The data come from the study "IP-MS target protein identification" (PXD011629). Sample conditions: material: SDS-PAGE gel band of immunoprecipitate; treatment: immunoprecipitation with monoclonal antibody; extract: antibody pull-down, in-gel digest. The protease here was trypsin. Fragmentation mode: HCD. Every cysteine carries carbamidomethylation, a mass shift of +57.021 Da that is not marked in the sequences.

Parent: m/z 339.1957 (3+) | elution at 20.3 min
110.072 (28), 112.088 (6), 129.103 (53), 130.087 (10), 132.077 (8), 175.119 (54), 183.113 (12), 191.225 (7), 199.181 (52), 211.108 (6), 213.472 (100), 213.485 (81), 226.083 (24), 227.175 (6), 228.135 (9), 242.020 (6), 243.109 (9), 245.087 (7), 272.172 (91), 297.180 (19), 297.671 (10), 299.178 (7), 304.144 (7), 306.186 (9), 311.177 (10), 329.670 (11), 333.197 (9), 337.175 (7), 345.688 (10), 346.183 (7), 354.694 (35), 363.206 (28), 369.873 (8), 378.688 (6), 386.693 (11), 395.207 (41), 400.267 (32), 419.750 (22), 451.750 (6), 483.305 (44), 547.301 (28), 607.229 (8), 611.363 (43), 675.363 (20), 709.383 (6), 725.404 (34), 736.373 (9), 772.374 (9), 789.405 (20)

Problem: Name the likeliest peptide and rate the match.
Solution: IINQM[+15.9949]KPR
Est. probability: 0.99
Other candidates: none in contention

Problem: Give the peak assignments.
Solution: 175.119 (y1 +R); 272.172 (y2 +P); 400.267 (y3 +K); 547.301 (y4 +M[+15.9949]); 675.363 (y5 +Q); 789.405 (y6 +N); 395.207 (y6^2); 451.750 (y7^2 +I); 227.175 (b2 +II); 483.305 (y4-CH4SO); 611.363 (y5-CH4SO); 329.670 (y5-NH3^2); 725.404 (y6-CH4SO); 772.374 (y6-NH3); 363.206 (y6-CH4SO^2); 386.693 (y6-NH3^2); 419.750 (y7-CH4SO^2); 199.181 (a2); 112.088 (immonium R-NH3)

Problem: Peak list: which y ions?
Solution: y1, y2, y3, y4, y5, y6 and y7.

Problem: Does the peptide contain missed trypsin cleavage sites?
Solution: Missed cleavages: none.

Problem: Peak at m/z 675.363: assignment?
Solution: m/z 675.363 is identified as y5, representing the last 5 residues (QMKPR), charge 1+.